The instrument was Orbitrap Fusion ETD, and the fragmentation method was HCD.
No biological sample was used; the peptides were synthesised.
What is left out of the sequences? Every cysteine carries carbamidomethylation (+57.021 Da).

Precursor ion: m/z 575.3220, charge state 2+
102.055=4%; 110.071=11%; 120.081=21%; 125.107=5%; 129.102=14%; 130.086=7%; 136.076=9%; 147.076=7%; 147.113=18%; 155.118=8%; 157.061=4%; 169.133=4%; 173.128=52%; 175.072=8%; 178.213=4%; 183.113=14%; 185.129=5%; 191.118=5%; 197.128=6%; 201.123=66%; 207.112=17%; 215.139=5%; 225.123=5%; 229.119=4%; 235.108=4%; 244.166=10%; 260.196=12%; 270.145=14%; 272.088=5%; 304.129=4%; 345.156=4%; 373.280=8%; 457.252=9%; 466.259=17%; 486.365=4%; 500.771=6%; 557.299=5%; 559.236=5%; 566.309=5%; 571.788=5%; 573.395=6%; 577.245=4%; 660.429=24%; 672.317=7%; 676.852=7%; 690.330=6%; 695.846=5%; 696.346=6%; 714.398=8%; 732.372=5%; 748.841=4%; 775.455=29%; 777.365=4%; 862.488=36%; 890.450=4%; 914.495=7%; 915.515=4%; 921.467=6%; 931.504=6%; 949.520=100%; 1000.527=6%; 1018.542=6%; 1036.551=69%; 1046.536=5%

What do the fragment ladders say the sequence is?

The neutral mass is 1148.629 Da for the 2+ precursor at m/z 575.3220.

y series, read from the C-terminus, beginning at water plus a proton (19.018):
y1 147.113: +128.095 = K
y2 260.196: +113.083 = L/I
y3 373.280: +113.084 = L/I
y4 486.365: +113.085 = L/I
y5 573.395: +87.030 = S
y6 660.429: +87.034 = S
y7 775.455: +115.026 = D
y8 862.488: +87.033 = S
y9 949.520: +87.032 = S
y10 1036.551: +87.031 = S
Delta mass, final y ion to intact peptide (MH+): 113.09 = L/I

Series: b; read from: N-terminus; start: a proton (1.007):
b2 201.123: +200.116 = a mass that would fit L/I + S, or T + V
b ion 577.245: +376.122 = a gap that this step does not resolve
b ion 777.365: +200.120 = a mass that would fit L/I + S, or T + V
b ion 890.450: +113.085 = L/I
Remaining mass between the last b ion and MH+ - H2O: 241.18 = a mass that would fit K + L/I

The peptide LSSSDSSLLLK is the match, with a theoretical mass of 1148.629 Da. The ladders do not distinguish L from I.

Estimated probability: 0.99
Ion assignments: y1-H2O (129.102) | y1-NH3 (130.086) | internal-SS-CO (147.076) | y1 (147.113) | internal-SS-H2O (157.061) | a2 (173.128) | internal-SS (175.072) | b2-H2O (183.113) | b2 (201.123) | y2 (260.196) | b3-H2O (270.145) | y3 (373.280) | y9-H2O++ (466.259) | y4 (486.365) | b6-H2O (559.236) | y5 (573.395) | b6 (577.245) | y6 (660.429) | y7 (775.455) | b8 (777.365) | y8 (862.488) | b9 (890.450) | y9-H2O (931.504) | y9 (949.520) | y10-H2O (1018.542) | y10 (1036.551)